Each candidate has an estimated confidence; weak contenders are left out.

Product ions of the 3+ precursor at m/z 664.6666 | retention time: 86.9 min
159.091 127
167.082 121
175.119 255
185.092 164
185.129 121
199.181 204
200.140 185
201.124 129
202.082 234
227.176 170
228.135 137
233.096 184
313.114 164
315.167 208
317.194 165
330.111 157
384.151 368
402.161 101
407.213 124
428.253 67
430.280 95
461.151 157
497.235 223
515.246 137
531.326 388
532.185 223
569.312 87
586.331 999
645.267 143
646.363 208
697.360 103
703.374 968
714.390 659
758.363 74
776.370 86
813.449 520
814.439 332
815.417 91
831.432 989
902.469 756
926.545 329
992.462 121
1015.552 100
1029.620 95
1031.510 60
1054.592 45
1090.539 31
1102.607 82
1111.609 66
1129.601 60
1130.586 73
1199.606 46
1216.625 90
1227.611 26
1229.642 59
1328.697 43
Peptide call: EMSMALLSNLAQGDTLAAR [firm, 99%]
Elemental formula: C82H142N24O29S2 | Calculated mass: 1990.9816 Da | Intensity explained: 60% | Bond coverage: 11 of 18 | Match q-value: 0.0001 | Observed mass: 1990.978 Da
Ion assignments:
y1	175.12
internal-AL	185.13
internal-LL-CO	199.18
internal-NL-CO	200.14
internal-LS	201.12
internal-SN	202.08
internal-LL	227.18
internal-NL	228.14
a2	233.10
y6-NH3²⁺	315.17
y3	317.19
b3-H2O	330.11
internal-QGDT	402.16
y8-H2O²⁺	407.21
internal-LLSN	428.25
y4	430.28
b4-H2O	461.15
y5	531.33
b5-H2O	532.19
b6-H2O	645.27
y6	646.36
y7	703.37
b7-H2O	758.36
b7	776.37
y16-NH3²⁺	814.44
y8	831.43
y9	902.47
y10	1015.55
b10	1090.54
y11	1129.60
y12-NH3	1199.61
y12	1216.63

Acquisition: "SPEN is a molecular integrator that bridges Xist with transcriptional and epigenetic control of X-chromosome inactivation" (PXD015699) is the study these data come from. Sample: Mus musculus. Proteolysis: trypsin. The fragmentation method was HCD, and the measurements were made on Q Exactive HF-X.